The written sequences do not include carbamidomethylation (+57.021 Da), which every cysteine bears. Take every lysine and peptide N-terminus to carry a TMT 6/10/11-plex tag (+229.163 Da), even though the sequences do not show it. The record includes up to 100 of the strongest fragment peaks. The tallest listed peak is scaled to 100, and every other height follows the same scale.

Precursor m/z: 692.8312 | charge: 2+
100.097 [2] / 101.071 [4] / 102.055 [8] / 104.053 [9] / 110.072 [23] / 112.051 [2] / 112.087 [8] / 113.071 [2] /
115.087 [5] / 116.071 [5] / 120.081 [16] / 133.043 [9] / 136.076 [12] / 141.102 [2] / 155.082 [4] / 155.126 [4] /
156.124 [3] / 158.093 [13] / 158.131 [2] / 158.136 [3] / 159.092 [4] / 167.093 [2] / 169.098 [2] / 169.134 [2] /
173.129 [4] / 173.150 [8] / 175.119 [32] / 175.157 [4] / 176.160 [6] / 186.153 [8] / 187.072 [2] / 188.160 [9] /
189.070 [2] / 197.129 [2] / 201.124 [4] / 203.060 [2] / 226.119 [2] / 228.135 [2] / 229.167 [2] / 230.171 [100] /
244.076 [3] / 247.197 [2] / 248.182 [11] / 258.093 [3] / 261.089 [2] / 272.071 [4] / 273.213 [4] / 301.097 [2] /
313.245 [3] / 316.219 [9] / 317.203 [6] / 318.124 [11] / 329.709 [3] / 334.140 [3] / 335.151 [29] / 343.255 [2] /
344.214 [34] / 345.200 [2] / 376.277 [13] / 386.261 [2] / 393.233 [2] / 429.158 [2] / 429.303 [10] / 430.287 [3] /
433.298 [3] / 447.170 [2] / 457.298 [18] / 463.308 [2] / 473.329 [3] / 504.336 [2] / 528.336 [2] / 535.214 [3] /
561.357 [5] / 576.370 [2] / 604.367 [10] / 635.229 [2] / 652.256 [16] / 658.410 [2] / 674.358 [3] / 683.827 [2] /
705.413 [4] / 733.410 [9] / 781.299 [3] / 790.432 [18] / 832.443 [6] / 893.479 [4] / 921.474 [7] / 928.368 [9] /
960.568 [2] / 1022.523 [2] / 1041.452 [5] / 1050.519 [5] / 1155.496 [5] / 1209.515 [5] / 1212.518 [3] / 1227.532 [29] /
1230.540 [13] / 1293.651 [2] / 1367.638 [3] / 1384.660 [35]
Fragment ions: y1 (175.119), y2 (335.151), y5 (652.256), y6 (781.299), y7 (928.368), y8 (1041.452), b1 (344.214), b2 (457.298), b3 (604.367), b4 (733.410), b5 (790.432), b6 (921.474), b7 (1050.519), y1-NH3 (158.093), y2-NH3 (318.124), y3-NH3 (447.170), y5-NH3 (635.229), a1 (316.219), a2 (429.303), a3 (576.370), a4 (705.413), a6 (893.479), a7 (1022.523), precursor-H2O^2+ (683.827), precursor (1384.660), internal FEG (334.140), E immonium (102.055), M immonium (104.053), R-NH3 immonium (112.087), F immonium (120.081), C(cam) immonium (133.043), cleaved tag (230.171)
Interpretation: NIFEGMECR
Probability correct: 0.99
Molecular formula: C55[13C]4H94N15[15N]O18S2; Precursor error: +0.0 ppm; Share of listed intensity explained: 60%; Cleavages seen: 8 of 8; Protein match: Dihydropyrimidinase-related protein 2 (DPYSL2, Q16555); Location: 432-440; Termini: one end was not made by the enzyme

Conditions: The specimen is from Homo sapiens. Sample details: strain: iPSC line with NKX2-1 GFP and SFTPC tdTomato reporters; material: iPSC-derived alveolar epithelial type 2 cells; genotype: doxycycline-inducible KRAS G12D in AAVS1; extract: whole proteome; tmt mix: doxycycline vs vehicle. The protease used was trypsin. Measurements were performed with Q Exactive HF-X as the instrument. Fragments with a clear isotope pattern were recalculated as singly charged ions.